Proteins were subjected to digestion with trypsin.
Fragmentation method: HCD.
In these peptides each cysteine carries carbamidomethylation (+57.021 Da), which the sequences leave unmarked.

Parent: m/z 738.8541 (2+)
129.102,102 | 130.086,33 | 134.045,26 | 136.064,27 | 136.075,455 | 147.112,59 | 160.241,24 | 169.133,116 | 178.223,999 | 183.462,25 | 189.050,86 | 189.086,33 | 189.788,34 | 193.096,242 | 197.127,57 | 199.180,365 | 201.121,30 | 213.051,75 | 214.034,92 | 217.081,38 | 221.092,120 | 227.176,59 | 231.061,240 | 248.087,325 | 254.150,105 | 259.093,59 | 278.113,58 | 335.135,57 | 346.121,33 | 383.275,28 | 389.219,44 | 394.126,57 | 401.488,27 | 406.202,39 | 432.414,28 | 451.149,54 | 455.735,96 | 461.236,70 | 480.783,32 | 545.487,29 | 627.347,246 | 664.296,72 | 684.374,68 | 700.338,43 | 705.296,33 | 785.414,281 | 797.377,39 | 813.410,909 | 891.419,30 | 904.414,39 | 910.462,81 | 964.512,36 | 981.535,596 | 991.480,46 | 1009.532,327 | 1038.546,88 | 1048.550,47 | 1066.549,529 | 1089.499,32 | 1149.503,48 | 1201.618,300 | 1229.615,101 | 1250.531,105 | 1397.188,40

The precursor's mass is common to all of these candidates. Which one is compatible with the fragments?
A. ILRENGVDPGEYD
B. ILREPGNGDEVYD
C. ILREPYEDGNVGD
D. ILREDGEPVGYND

Candidate D, ILREDGEPVGYND. The counts of b and y ions that match are 4 for A, 4 for B, 4 for C and 14 for D.

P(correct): 0.99
Matched peaks: 813.410 = b7; 981.535 = a9; 1066.549 = b10; 136.075 = immonium Y; 199.180 = a2; 1009.532 = b9; 248.087 = y2; 1201.618 = a11; 785.414 = a7; 627.347 = b5; 193.096 = internal GY-CO; 231.061 = y2-NH3; 221.092 = internal GY; 169.133 = internal PV-CO; 1250.531 = y11; 254.150 = internal PVG; 1229.615 = b11; 455.735 = b8(2+); 910.462 = b8; 664.296 = y6; 684.374 = b6; 227.176 = b2; 278.113 = internal YN; 335.135 = internal GYN; 197.127 = internal PV; 394.126 = y3-NH3; 451.149 = y4-NH3; 1048.550 = b10-H2O; 383.275 = b3; 134.045 = y1